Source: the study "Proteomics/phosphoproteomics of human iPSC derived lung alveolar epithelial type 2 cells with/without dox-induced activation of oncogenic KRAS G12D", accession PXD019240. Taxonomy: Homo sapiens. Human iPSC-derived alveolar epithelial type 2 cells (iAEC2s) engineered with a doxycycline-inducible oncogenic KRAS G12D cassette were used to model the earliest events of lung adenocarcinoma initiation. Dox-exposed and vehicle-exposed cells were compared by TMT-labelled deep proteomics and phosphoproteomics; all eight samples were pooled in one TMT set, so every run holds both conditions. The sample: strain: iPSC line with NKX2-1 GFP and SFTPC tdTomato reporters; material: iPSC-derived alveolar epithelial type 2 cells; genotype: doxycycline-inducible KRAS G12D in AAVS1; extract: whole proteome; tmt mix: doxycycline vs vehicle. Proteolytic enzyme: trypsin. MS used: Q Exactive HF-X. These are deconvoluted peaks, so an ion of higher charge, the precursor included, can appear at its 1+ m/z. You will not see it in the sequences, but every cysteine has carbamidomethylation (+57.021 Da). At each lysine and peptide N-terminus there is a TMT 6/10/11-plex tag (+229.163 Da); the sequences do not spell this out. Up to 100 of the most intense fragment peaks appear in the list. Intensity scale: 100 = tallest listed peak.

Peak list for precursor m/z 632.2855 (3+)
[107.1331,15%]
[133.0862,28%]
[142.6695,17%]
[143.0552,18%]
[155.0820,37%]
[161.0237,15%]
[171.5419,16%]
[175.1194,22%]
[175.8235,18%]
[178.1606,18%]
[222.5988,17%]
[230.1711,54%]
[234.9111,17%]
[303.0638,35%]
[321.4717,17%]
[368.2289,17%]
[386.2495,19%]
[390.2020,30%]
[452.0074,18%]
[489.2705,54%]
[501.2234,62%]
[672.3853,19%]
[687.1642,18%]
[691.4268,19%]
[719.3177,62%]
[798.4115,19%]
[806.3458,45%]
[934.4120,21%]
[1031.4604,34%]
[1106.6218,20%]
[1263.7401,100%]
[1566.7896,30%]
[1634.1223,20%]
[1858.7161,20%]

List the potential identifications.
CVCTNPGASGPTCER [very high, 99%]

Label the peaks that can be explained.
y1: 175.1194
cleaved tag: 230.1711
b1: 390.2020
b2: 489.2705
y6: 719.3177
y7: 806.3458
y9: 934.4120
y10: 1031.4604

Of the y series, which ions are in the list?
y1, y6, y7, y9 and y10.

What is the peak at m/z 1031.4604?
What appears at m/z 1031.4604 is y10, namely the last 10 residues (PGASGPTCER), charge 1+.

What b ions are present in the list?
b1 and b2.

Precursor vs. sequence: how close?
Calc. m/z 632.2851, error +0.6 ppm.